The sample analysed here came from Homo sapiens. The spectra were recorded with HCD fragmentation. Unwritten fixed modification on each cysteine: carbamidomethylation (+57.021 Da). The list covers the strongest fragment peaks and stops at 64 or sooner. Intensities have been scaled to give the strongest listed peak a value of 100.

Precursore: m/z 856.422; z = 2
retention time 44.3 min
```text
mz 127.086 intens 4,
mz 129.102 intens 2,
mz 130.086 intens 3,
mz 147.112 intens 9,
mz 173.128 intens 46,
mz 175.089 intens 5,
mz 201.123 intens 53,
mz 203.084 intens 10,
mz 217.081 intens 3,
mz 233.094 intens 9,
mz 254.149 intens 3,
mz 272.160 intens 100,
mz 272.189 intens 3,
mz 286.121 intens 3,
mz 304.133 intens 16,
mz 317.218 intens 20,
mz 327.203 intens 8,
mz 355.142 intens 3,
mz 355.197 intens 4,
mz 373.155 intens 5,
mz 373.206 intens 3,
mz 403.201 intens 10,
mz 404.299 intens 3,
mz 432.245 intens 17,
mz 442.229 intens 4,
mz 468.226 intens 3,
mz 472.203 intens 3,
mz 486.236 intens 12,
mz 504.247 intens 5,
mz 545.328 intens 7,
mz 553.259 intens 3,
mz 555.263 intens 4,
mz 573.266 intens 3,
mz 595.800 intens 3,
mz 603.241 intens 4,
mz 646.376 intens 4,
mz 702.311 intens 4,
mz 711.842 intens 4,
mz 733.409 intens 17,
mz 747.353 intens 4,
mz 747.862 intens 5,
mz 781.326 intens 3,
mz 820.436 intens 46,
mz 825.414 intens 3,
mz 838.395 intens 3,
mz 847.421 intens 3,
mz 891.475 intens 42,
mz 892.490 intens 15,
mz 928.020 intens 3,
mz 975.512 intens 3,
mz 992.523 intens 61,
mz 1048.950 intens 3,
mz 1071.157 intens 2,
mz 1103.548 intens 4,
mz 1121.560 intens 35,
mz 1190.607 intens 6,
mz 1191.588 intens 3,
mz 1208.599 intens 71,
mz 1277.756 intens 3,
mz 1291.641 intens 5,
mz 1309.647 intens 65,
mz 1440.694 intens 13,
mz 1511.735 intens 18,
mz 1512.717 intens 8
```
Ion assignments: y1+ (147.112) | y3+ (317.218) | y4+ (432.245) | y5+ (545.328) | y6+ (646.376) | y7+ (733.409) | y8+ (820.436) | y9+ (891.475) | y10+ (992.523) | y11+ (1121.560) | y12+ (1208.599) | y13+ (1309.647) | y14+ (1440.694) | y15+ (1511.735) | b2+ (201.123) | b3+ (272.160) | b4+ (403.201) | b5+ (504.247) | y1-H2O+ (129.102) | y1-NH3+ (130.086) | y11-H2O+ (1103.548) | y12-H2O++ (595.800) | y13-H2O+ (1291.641) | y14-H2O++ (711.842) | y15-H2O++ (747.353) | b3-H2O+ (254.149) | b5-H2O+ (486.236) | b6-H2O+ (573.266) | b7-H2O+ (702.311) | a2+ (173.128) | precursor-H2O++ (847.421) | int(AM-CO) (175.089) | int(AM) (203.084) | int(SE) (217.081) | int(MT) (233.094) | int(AMT-H2O) (286.121) | int(AMT) (304.133)
Potential peptides: {"SIAMTSETASSTIDGLK": 0.99}
Mods: none
Formula: C70H122N18O29S
Calculated mass: 1710.8346 Da
Matched intensity: 87%
Residues the ladder does not order: S1-I2, G15-L16